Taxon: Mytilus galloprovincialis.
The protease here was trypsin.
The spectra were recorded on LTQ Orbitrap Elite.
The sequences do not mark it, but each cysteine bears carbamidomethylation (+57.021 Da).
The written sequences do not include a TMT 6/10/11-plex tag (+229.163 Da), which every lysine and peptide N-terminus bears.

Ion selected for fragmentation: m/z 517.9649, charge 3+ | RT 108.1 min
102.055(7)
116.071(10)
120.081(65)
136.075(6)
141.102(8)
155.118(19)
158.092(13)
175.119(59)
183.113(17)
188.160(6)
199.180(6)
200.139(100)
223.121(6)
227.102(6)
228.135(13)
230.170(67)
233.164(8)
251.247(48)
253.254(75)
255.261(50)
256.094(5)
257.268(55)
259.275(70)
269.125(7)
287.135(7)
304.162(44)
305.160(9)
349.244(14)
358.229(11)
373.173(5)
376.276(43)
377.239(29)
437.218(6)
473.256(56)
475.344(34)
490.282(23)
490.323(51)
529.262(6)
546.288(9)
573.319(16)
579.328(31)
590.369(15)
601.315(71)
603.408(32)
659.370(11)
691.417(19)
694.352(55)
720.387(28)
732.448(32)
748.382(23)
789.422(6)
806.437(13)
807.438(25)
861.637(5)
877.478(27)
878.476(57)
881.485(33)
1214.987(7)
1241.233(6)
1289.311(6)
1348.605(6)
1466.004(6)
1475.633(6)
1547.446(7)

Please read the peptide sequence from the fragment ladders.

Charge 3+ and m/z 517.9649 put the neutral mass of the precursor at 1550.873 Da.

y ladder (C-terminus first), start = water + proton (19.018):
y1 376.276: +357.258 = K(+229.16)
y2 475.344: +99.068 = V
y3 590.369: +115.025 = D
y4 691.417: +101.048 = T
Gap from the last y ion to MH+: 860.46 = residues left unassigned

Here is the b series, read from the N-terminus and starting from a proton (1.007):
b1 358.229: +357.222 = Q with the terminal +229.16
b2 473.256: +115.027 = D
b3 601.315: +128.059 = Q
b4 748.382: +147.067 = F

The complement of y 691.417 lies 113.09 from b 748.382: L/I

The matched peptide reads QDQFITDVK and has a calculated mass of 1550.871 Da. The steps do not tell L from I, so the letters chosen there are not shown by the ladders.

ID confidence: high, 99%
Fragment annotation: 601.315: b3; 230.170: whole tag; 120.081: immonium F; 473.256: b2; 376.276: y1; 475.344: y2; 720.387: a4; 748.382: b4; 691.417: y4; 573.319: a3; 590.369: y3; 358.229: b1